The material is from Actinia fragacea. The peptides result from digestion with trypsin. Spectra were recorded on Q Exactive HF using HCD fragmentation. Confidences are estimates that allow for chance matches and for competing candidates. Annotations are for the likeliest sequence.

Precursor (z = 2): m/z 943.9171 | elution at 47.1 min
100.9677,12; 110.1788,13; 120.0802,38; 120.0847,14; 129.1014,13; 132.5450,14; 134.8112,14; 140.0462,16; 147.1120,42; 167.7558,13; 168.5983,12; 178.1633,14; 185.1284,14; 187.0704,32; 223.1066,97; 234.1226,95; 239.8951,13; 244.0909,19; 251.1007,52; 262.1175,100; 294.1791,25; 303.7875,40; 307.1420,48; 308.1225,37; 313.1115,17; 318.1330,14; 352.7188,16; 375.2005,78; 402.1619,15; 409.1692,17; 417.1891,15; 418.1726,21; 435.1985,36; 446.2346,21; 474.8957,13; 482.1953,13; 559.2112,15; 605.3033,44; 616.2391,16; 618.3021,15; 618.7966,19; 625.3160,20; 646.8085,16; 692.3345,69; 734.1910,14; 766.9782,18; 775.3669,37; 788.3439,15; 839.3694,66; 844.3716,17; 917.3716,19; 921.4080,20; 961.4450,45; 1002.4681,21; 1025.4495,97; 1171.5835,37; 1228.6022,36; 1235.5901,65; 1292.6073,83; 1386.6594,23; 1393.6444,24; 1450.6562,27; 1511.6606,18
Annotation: y1 +K 147.1120; y2 +C(cam) 307.1420; y3 +Q 435.1985; y5 +GL 605.3033; y6 +S 692.3345; y7 +M(ox) 839.3694; y8 +W 1025.4495; y10 +PI 1235.5901; y10^2 618.3021; y11 +G 1292.6073; y11^2 646.8085; y12 +T 1393.6444; b2 +SY 251.1007; b3 +G 308.1225; y1-H2O 129.1014; y3-H2O 417.1891; y3-NH3 418.1726; y7-CH4SO 775.3669; y8-CH4SO 961.4450; y10-CH4SO 1171.5835; y11-CH4SO 1228.6022; b9-H2O 844.3716; a2 223.1066; internal GE 187.0704; internal GEG 244.0909
Call: SYGEGTGPIWM(ox)SGLQC(cam)K (confidence 0.99)
Theoretical neutral mass: 1885.8339 Da
Intensity explained: 54%
Source protein: Scavenger receptor cysteine-rich type 1 protein M130-like (LOC116298748, A0A6P8ID18)
Location: 486-502
Observed mass: 1885.820 Da
Order not fixed by the main ion series: S1-Y2, E4-G5, P8-I9, G13-L14